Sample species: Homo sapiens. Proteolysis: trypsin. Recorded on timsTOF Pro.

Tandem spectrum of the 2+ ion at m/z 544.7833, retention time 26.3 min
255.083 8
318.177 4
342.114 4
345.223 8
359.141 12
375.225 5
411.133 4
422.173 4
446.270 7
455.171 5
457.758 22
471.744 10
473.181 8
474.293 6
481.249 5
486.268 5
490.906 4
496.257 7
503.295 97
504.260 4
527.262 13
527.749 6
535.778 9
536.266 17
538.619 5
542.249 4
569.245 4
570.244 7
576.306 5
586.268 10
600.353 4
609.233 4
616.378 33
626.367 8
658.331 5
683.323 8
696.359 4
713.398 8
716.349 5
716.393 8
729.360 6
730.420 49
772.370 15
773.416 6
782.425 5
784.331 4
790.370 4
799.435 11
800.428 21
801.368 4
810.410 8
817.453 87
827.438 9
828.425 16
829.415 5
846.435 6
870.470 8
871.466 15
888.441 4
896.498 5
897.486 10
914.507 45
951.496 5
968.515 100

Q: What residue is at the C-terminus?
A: Arginine, written R.

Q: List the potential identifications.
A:
1) C[Propionamide]PSNLGTGLR - very strong, 99%

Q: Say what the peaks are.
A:
345.22 → y(3)
359.14 → b(3)
446.27 → y(4)
455.17 → b(4)-H2O
457.76 → y(9)++
473.18 → b(4)
486.27 → y(5)-NH3
503.30 → y(5)
535.78 → parent-H2O++
536.27 → parent-NH3++
569.25 → b(5)-NH3
586.27 → b(5)
616.38 → y(6)
713.40 → y(7)-NH3
730.42 → y(7)
784.33 → b(8)-NH3
799.44 → y(8)-H2O
800.43 → y(8)-NH3
801.37 → b(8)
817.45 → y(8)
896.50 → y(9)-H2O
897.49 → y(9)-NH3
914.51 → y(9)

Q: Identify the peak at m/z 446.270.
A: That peak, m/z 446.270, is y(4): the last 4 residues (TGLR), charge 1+.

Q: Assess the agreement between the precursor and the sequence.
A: The calculated value is m/z 544.7795, and the resulting error is +7.0 ppm.

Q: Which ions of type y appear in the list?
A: y3, y4, y5, y6, y7, y8 and y9.